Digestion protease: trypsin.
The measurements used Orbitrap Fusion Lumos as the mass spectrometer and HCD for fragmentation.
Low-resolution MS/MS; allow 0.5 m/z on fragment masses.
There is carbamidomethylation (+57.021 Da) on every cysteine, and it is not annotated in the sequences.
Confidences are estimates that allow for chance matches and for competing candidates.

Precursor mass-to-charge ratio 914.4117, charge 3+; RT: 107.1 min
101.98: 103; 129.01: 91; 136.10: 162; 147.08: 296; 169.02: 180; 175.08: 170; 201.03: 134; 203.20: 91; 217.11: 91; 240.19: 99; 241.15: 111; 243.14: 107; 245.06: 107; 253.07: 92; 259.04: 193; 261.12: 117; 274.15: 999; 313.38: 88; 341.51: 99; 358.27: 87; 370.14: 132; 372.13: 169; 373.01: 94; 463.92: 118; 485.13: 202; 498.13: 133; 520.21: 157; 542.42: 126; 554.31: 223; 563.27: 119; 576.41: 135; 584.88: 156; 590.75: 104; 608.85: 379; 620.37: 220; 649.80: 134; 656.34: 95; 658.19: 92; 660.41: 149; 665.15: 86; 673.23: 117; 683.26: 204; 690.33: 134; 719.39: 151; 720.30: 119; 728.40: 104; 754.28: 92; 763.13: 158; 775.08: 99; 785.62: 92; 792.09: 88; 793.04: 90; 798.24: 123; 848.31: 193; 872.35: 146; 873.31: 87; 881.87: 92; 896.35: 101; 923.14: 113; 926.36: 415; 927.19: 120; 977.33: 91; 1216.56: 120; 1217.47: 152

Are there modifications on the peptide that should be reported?
Nope.

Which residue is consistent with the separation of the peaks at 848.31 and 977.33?
gap=129.02; residue=glutamate (E); residue mass=129.04

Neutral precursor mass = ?
Mass (neutral) 2740.213 Da, computed as (m/z − 1.00728) × 3.

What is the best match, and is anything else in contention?
HDPGFEDQLEEEVPAAEEVGTWEK
Reliability: firm, 99%

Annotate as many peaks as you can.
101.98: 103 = ?; 129.01: 91 = ?; 136.10: 162 = ?; 147.08: 296 = y1; 169.02: 180 = ?; 175.08: 170 = ?; 201.03: 134 = ?; 203.20: 91 = ?; 217.11: 91 = ?; 240.19: 99 = ?; 241.15: 111 = ?; 243.14: 107 = ?; 245.06: 107 = ?; 253.07: 92 = b2; 259.04: 193 = ?; 261.12: 117 = ?; 274.15: 999 = ?; 313.38: 88 = ?; 341.51: 99 = ?; 358.27: 87 = ?; 370.14: 132 = ?; 372.13: 169 = ?; 373.01: 94 = ?; 463.92: 118 = b8++; 485.13: 202 = ?; 498.13: 133 = ?; 520.21: 157 = b9++; 542.42: 126 = ?; 554.31: 223 = b5; 563.27: 119 = y4; 576.41: 135 = ?; 584.88: 156 = b10++; 590.75: 104 = ?; 608.85: 379 = y11++; 620.37: 220 = y5; 649.80: 134 = ?; 656.34: 95 = ?; 658.19: 92 = ?; 660.41: 149 = ?; 665.15: 86 = ?; 673.23: 117 = ?; 683.26: 204 = b6; 690.33: 134 = ?; 719.39: 151 = y6; 720.30: 119 = ?; 728.40: 104 = ?; 754.28: 92 = b13-H2O++; 763.13: 158 = ?; 775.08: 99 = ?; 785.62: 92 = ?; 792.09: 88 = ?; 793.04: 90 = ?; 798.24: 123 = b7; 848.31: 193 = y7; 872.35: 146 = ?; 873.31: 87 = ?; 881.87: 92 = ?; 896.35: 101 = ?; 923.14: 113 = ?; 926.36: 415 = b8; 927.19: 120 = b8 isotope; 977.33: 91 = y8; 1216.56: 120 = y11; 1217.47: 152 = ?

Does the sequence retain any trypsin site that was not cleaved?
None were missed.

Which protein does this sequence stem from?
MAGE family member A13 (Magea13, Q99PA7), residues 7 to 30.

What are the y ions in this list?
y1, y4, y5, y6, y7, y8 and y11.